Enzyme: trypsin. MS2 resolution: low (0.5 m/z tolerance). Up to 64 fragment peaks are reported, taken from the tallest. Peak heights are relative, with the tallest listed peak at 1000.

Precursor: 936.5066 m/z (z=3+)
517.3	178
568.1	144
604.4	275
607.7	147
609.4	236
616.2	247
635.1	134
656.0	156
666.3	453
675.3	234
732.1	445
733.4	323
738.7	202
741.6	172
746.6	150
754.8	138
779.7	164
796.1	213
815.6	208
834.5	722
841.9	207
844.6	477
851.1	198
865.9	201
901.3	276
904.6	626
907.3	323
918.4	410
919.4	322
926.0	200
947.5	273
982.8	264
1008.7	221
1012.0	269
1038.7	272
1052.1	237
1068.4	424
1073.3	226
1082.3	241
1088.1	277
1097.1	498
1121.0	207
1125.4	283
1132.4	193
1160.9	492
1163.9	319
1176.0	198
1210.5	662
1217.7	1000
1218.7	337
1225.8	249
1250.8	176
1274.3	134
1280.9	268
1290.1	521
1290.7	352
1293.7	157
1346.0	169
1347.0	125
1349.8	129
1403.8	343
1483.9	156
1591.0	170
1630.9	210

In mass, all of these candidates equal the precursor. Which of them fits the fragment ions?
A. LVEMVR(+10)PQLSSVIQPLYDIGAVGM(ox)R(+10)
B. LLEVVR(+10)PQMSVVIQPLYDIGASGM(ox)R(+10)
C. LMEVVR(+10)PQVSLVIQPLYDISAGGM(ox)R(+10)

A = LVEMVR(+10)PQLSSVIQPLYDIGAVGM(ox)R(+10). Per candidate, the matched b and y ions number 21 for A, 5 for B and 6 for C.

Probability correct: 99%
Annotation:
  732.1 b13++
  738.7 b6
  779.7 y14++
  796.1 b14++
  844.6 y8
  901.3 b16++
  982.8 b17++
  1097.1 b19++
  1121.0 y10
  1125.4 b20++
  1160.9 b21++
  1163.9 b10
  1210.5 b22++
  1217.7 y11
  1218.7 y11 isotope
  1250.8 b11
  1346.0 y12
  1347.0 y12 isotope
  1349.8 b12
  1591.0 b14